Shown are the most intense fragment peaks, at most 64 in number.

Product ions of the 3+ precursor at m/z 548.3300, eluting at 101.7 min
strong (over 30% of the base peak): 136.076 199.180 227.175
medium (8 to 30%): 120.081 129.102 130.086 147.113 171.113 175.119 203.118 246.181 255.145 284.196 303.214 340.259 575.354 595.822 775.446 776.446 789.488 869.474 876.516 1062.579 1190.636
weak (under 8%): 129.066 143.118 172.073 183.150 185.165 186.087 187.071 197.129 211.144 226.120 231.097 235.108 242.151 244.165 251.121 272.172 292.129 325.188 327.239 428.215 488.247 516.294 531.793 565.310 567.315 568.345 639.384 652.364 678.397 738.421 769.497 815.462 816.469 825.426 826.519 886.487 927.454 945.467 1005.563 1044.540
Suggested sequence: LLIIKWC(cam)ILESVR (0.80)
Measured neutral mass: 1641.968 Da
Peak annotations: 175.119 is y1, 199.180 is a2, 227.175 is b2, 340.259 is b3, 595.822 is y9(2+), 652.364 is y10(2+), 1190.636 is y9

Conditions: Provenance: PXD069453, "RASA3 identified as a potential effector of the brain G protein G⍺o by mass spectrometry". The sample comes from Mus musculus. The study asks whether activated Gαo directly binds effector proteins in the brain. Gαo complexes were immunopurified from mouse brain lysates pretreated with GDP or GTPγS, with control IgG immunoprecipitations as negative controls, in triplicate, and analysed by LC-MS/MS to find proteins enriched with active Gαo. Experimental condition: material: whole brain lysate immunoprecipitate; treatment: anti-Gαo IP, GTPγS; dose: 100 µM nucleotide; extract: gel plug in-gel tryptic digest. Enzyme used for proteolysis: trypsin. Measured on Q Exactive Plus (HCD).